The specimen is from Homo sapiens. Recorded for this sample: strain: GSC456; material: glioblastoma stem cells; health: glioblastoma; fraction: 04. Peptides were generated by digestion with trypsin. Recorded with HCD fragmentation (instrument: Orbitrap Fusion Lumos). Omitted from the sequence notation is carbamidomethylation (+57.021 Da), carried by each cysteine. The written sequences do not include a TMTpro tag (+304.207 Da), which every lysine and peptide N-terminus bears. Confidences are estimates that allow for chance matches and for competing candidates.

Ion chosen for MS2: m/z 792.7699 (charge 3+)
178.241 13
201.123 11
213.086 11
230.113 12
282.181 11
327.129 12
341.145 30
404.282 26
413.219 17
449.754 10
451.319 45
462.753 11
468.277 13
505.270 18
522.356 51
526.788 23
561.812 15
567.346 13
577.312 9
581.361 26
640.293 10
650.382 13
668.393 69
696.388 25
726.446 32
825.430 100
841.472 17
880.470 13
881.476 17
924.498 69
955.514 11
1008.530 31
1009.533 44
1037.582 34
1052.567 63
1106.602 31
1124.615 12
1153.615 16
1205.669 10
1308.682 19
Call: VYEEVLSVTPNDGFAK
Reliability: confident, 99%
Runners-up: none found
Modifications: only the fixed ones; Calculated mass: 2375.2870 Da; Error: +0.4 ppm; Bonds covered: 14 of 15; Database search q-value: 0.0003; Measured neutral mass: 2375.288 Da; Order taken from the database: G13-F14
Annotated peaks:
825.430	b4
668.393	a3
924.498	b5
1052.567	y7
522.356	y2
451.319	y1
1037.582	b6
726.446	y4
1106.602	b7-H2O
404.282	b1
696.388	b3
526.788	y7++
841.472	y5
1153.615	y8
567.346	b2
1124.615	b7
327.129	int PND
955.514	y6
201.123	int LS
1205.669	b8-H2O
577.312	y8++